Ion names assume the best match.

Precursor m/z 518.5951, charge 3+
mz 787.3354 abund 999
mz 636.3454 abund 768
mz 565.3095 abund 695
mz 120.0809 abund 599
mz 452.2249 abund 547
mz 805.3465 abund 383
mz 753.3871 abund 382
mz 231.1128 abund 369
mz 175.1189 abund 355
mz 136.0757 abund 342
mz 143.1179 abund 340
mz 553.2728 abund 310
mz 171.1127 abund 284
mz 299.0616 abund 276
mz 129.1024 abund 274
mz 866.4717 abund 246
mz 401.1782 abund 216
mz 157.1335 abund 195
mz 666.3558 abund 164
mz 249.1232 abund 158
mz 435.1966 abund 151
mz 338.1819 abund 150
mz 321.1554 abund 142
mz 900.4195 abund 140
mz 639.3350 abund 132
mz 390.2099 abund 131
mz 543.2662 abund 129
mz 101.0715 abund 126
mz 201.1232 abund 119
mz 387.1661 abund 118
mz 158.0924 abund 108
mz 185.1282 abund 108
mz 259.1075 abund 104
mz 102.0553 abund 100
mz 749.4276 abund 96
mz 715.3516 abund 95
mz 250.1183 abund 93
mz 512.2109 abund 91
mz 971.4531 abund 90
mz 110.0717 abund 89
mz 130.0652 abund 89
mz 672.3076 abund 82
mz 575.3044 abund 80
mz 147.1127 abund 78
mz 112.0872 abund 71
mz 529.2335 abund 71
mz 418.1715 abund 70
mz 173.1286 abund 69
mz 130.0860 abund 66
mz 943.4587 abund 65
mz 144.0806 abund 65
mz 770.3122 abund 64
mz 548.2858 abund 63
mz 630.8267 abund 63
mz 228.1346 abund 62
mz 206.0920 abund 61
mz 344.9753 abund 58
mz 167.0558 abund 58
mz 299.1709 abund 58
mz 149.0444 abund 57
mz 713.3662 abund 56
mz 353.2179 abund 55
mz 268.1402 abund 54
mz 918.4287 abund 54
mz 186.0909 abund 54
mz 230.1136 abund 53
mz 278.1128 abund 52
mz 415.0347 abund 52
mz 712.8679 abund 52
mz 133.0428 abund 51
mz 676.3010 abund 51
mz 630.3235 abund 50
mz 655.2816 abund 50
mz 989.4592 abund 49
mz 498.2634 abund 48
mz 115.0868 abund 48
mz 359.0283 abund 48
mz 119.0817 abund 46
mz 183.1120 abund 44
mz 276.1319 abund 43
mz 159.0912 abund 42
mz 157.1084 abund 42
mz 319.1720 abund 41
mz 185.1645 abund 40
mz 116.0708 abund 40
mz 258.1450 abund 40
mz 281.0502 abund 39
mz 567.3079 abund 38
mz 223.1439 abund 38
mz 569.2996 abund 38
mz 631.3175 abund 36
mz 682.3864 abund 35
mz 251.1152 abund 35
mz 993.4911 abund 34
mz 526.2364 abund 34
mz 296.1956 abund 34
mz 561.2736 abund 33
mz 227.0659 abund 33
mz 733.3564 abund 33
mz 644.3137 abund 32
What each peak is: 175.1189 is y_1, 338.1819 is y_2, 452.2249 is y_3, 565.3095 is y_4, 636.3454 is y_5, 749.4276 is y_6, 993.4911 is y_8, 575.3044 is y_9(2+), 639.3350 is y_10(2+), 712.8679 is y_11(2+), 561.2736 is b_4, 805.3465 is b_6, 918.4287 is b_7, 989.4592 is b_8, 157.1084 is y_1-H2O, 158.0924 is y_1-NH3, 321.1554 is y_2-NH3, 435.1966 is y_3-NH3, 548.2858 is y_4-NH3, 630.3235 is y_10-H2O(2+), 630.8267 is y_10-NH3(2+), 259.1075 is b_2-H2O, 387.1661 is b_3-H2O, 543.2662 is b_4-H2O, 672.3076 is b_5-H2O, 787.3354 is b_6-H2O, 900.4195 is b_7-H2O, 971.4531 is b_8-H2O, 102.0553 is a_1, 249.1232 is a_2, 157.1335 is int. IA-CO, 185.1282 is int. IA, 228.1346 is int. LN, 250.1183 is int. NY-CO, 276.1319 is int. FQ, 278.1128 is int. NY, 299.1709 is int. ALN, 401.1782 is int. RED, 529.2335 is int. QRED, 101.0715 is Q immonium, 112.0872 is R-NH3 immonium, 120.0809 is F immonium, 136.0757 is Y immonium, 713.3662 is y_11(2+) 13C
Peptide candidates:
1) EFQREDIALNYR	0.99
Elemental formula: C68H104N20O22
Precursor mass error: +0.0 ppm
Intensity explained: 61%
Bond coverage: 10 of 11
Protein match: Neutrophil cytosol factor 4 (NCF4, Q15080)
Residues: 277-288
Neutral mass: 1552.763 Da
Order not fixed by the main ion series: E5-D6

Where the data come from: The analysed material came from Homo sapiens. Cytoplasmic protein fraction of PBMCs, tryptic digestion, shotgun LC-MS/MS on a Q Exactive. The sample: material: peripheral blood mononuclear cells; treatment: inflammatory stimulation; extract: cytoplasmic protein fraction; method: Q Exactive, shotgun LC-MS/MS. Cleavage enzyme: trypsin. The fragments were produced by HCD.